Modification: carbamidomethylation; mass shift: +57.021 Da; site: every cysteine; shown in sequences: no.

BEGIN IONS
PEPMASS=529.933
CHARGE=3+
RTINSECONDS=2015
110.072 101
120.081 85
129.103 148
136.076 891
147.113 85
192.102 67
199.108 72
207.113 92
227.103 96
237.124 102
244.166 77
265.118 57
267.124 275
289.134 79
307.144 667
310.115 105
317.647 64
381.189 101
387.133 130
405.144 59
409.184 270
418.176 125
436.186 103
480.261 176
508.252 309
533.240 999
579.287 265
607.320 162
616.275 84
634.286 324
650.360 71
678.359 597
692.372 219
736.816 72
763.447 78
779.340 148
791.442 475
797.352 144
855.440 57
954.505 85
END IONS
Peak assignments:
ion	m/z
y1	147.113
y2	307.144
y3	436.186
y4	533.240
y4²⁺	267.124
y5	634.286
y5²⁺	317.647
y6	797.352
b4	409.184
b5	508.252
b6	607.320
b7	678.359
b8	791.442
b9	954.505
y2-H2O	289.134
y3-H2O	418.176
y5-H2O	616.275
y6-H2O	779.340
a2	129.103
a4	381.189
a7	650.360
a8	763.447
internal-TP	199.108
internal-PE	227.103
internal-YT-CO	237.124
internal-YT	265.118
internal-GDH	310.115
internal-PEC	387.133
immonium H	110.072
immonium Y	136.076
Candidate: VGDHVVALYTPECK 99%
Calculated mass: 1586.7763 Da
Share of listed intensity explained: 86%
Backbone bonds with an ion: 10 of 13
From protein: S-(hydroxymethyl)glutathione dehydrogenase (FUG_LOCUS35098, A0A2H3FJD4)
Protein's organism: Gibberella zeae
Neutral mass: 1586.777 Da
Order not shown by the fragments: V1-H4

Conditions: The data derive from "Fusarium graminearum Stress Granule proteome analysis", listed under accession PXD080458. The sample originates from Fusarium graminearum. The sample: extract: stress granule-enriched fraction. The peptides result from digestion with trypsin. These spectra were measured on Q Exactive.